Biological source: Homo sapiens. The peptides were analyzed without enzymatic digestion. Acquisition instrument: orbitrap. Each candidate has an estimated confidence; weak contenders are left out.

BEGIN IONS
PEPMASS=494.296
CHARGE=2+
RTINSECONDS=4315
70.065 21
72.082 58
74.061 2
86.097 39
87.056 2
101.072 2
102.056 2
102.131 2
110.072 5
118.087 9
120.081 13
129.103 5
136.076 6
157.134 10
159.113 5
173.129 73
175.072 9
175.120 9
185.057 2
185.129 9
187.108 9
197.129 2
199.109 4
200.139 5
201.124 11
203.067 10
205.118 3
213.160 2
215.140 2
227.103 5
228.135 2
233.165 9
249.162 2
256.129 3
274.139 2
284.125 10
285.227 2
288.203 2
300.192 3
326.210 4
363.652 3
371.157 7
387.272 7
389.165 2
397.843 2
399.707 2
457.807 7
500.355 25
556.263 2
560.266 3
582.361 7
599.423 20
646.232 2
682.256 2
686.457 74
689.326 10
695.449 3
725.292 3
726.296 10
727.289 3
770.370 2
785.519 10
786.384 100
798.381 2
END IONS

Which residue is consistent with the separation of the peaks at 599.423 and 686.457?
That is a gap of 87.034, so it matches serine (S) (residue mass 87.032).

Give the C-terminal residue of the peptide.
Arginine [R].

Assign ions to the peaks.
y1	175.120
y2	288.203
y3	387.272
y4	500.355
y5	599.423
y6	686.457
y7	785.519
b2	203.067
b4	389.165
b2-H2O	185.057
b3-H2O	284.125
b4-H2O	371.157
a2	175.072
a3	274.139
internal SV-CO	159.113
internal SV	187.108
internal VL	213.160
internal SVL	300.192
V immonium	72.082
L/I immonium	86.097

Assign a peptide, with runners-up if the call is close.
1) DSVSVLVLR (firm)

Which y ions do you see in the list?
y1, y2, y3, y4, y5, y6 and y7.

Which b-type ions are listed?
b2 and b4.

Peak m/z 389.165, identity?
m/z 389.165 is labelled b4, which refers to the first 4 residues (DSVS), charge 1+.